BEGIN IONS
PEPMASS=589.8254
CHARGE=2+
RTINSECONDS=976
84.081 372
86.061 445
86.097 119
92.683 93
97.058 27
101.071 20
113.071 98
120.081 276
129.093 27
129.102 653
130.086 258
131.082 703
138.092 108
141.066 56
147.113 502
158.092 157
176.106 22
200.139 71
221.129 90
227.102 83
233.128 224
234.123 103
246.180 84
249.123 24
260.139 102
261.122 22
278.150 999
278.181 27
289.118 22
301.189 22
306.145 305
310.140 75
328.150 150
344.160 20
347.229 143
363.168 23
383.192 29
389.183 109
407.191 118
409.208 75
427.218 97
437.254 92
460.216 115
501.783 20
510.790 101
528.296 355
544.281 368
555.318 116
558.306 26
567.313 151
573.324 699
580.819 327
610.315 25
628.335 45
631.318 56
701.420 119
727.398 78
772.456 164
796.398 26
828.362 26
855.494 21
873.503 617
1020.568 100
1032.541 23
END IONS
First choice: [+57.0215]-TFTAKPETVK
Estimated confidence: medium
Neutral mass: 1177.636 Da
Marked peaks: 147.113 (y1); 246.180 (y2); 347.229 (y3); 573.324 (y5); 701.420 (y6); 772.456 (y7); 873.503 (y8); 437.254 (y8²⁺); 1020.568 (y9); 510.790 (y9²⁺); 306.145 (b2); 407.191 (b3); 1032.541 (b9); 129.102 (y1-H2O); 130.086 (y1-NH3); 555.318 (y5-H2O); 855.494 (y8-H2O); 501.783 (y9-H2O²⁺); 389.183 (b3-H2O); 460.216 (b4-H2O); 131.082 (a1); 278.150 (a2); 580.819 (prec-H2O²⁺); 200.139 (AK internal); 221.129 (FT-CO internal); 227.102 (PE internal); 249.123 (FT internal); 301.189 (TAK internal); 310.140 (PET-H2O internal); 328.150 (PET internal); 427.218 (PETV internal); 84.081 (immonium K-NH3); 120.081 (immonium F)

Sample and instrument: Conditions of this sample: method: data-dependent acquisition. Digested with trypsin. Fragment ions were generated by HCD.